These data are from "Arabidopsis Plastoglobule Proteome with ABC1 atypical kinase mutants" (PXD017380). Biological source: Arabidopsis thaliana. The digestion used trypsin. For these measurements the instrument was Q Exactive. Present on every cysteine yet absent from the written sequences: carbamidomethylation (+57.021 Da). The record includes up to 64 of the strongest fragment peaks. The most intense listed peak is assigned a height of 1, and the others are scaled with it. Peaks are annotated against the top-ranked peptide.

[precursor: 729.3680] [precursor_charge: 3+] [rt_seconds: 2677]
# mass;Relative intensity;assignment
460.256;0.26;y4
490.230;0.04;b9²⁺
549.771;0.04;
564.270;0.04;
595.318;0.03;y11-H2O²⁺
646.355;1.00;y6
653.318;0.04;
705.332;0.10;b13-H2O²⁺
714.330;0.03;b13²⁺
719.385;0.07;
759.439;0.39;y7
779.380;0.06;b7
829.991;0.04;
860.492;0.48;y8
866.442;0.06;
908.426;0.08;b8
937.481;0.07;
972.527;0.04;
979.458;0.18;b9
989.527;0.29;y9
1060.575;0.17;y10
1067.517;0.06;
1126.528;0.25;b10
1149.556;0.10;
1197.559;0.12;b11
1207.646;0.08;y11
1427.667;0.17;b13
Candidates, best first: {"MESFGKVEAFAETLVSGLDR": "90%"}
Elemental formula: C96H152N24O32S; Calculated monoisotopic mass: 2185.0725 Da; Error: +4.4 ppm; Bonds covered: 9 of 19; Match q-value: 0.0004; Source protein: PsbP domain-containing protein 3, chloroplastic (PPD3, Q9S720); Organism: Arabidopsis thaliana; Precursor neutral mass: 2185.082 Da; Residues the ladder does not order: M1-V7, V15-S16, G17-R20